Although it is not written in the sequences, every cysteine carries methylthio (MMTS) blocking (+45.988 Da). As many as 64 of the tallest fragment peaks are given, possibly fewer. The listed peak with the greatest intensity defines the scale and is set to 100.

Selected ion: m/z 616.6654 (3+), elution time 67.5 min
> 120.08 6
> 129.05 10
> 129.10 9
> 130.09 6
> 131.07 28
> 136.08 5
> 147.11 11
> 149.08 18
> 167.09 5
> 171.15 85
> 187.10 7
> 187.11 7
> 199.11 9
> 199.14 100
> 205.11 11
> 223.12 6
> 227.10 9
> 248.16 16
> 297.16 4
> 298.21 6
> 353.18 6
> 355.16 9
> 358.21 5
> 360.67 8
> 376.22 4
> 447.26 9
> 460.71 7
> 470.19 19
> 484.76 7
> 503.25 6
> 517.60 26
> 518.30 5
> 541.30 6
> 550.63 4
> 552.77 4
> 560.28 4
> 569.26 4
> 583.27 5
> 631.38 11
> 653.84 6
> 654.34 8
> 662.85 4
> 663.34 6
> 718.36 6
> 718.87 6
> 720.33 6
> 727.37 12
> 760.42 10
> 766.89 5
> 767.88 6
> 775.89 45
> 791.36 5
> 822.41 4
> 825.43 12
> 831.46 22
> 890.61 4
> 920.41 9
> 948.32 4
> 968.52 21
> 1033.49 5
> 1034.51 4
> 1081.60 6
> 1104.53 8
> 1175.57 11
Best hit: VVVPEQDLHAELAAQTK
Reliability: confident
Competing matches: none found
PTMs: none
Elemental formula: C81H134N22O27
Cleavages seen: 14 of 16
From protein: Uncharacterized protein (AXG93_3817s1060, A0A176W0E5)
Protein positions: 73-89
Protein's organism: Marchantia polymorpha
Neutral mass: 1846.974 Da
Residues whose order the peaks leave open: Q6-D7
Labelled peaks:
199.14 b2
171.15 a2
775.89 y14++
517.60 y14+++
831.46 y8
968.52 y9
470.19 internal-PEQD
248.16 y2
825.43 y15++
727.37 y13++
147.11 y1
631.38 y6
760.42 y7
129.10 y1-H2O
355.16 internal-PEQ
199.11 internal-PE-CO
447.26 y4
227.10 internal-PE
654.34 y12-NH3++
484.76 y9++
541.30 y10++
718.87 y13-H2O++ M+1
653.84 y12-H2O++
130.09 y1-NH3
720.33 internal-PEQDLH
718.36 y13-H2O++
1081.60 y10
298.21 b3
663.34 y12++ M+1
766.89 y14-H2O++
518.30 y5
583.27 internal-PEQDL
358.21 y3-H2O
662.85 y12++
376.22 y3
550.63 y15+++

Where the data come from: The origin of the sample is Marchantia polymorpha. Peptides were generated by digestion with trypsin. Mass spectrometer: Orbitrap Exploris 480. Fragmentation method: HCD.